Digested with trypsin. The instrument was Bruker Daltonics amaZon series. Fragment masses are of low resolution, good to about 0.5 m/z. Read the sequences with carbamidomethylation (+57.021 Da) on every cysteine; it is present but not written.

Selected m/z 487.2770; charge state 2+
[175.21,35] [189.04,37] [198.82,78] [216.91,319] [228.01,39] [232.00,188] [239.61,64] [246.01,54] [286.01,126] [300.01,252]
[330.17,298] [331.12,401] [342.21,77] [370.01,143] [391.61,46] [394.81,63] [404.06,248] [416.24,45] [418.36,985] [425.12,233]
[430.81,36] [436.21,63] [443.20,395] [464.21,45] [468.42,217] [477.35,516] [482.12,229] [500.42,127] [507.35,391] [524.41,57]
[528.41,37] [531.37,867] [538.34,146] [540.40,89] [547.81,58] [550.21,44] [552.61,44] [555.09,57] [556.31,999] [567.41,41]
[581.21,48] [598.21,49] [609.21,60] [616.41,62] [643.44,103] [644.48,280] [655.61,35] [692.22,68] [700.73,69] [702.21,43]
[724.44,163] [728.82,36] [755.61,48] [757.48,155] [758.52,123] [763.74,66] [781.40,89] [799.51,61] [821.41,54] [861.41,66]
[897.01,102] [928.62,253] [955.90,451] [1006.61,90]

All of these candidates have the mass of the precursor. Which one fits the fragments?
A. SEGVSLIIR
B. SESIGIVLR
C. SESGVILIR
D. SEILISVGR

The answer is D. The counts of b and y ions that match are 5 for A, 5 for B, 4 for C and 13 for D.

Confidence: 0.99
Peak assignments: 556.31 is b5; 418.36 is y4; 531.37 is y5; 331.12 is y3; 443.20 is b4; 216.91 is b2; 330.17 is b3; 644.48 is y6; 425.12 is b4-H2O; 232.00 is y2; 724.44 is b7-H2O; 757.48 is y7; 538.34 is b5-H2O; 643.44 is b6; 781.40 is b8-H2O; 799.51 is b8; 528.41 is a5; 189.04 is a2; 175.21 is y1